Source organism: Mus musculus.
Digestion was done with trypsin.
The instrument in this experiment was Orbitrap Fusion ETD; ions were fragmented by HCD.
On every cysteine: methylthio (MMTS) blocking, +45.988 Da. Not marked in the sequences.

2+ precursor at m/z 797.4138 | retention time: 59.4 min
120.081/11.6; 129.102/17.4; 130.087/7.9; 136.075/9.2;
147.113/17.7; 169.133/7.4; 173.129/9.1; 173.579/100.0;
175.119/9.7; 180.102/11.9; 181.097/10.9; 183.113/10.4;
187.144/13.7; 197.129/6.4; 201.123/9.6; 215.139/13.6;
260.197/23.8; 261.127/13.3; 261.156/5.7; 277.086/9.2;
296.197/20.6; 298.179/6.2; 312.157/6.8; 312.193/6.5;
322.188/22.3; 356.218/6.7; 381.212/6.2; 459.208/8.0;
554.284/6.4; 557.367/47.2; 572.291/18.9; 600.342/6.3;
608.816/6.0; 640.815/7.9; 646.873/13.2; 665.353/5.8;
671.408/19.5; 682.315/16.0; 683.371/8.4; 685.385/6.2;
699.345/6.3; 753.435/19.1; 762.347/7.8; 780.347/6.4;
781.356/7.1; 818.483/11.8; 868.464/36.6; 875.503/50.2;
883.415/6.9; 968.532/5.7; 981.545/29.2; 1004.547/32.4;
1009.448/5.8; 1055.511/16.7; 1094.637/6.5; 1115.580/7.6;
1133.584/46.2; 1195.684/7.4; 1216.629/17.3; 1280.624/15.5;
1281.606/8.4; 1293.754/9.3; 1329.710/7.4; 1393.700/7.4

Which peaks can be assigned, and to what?
147.113 y1+ | 260.197 y2+ | 557.367 y5+ | 671.408 y6+ | 818.483 y7+ | 875.503 y8+ | 1004.547 y9+ | 1133.584 y10+ | 1280.624 y11+ | 640.815 y11++ | 1393.700 y12+ | 201.123 b2+ | 129.102 y1-H2O+ | 130.087 y1-NH3+ | 1115.580 y10-H2O+ | 1216.629 y11-CH4SO+ | 608.816 y11-CH4SO++ | 1329.710 y12-CH4SO+ | 183.113 b2-H2O+ | 296.197 b3-H2O+ | 173.129 a2+ | 298.179 int(PTV) | 120.081 Imm-F

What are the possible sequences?
VTLM[Oxidation]EEGFNPTVIK
Reliability: 0.99

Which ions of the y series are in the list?
y1, y2, y5, y6, y7, y8, y9, y10, y11 and y12.

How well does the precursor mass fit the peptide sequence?
Theory gives m/z 797.4133; the error is then +0.7 ppm.

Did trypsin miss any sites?
The peptide contains none.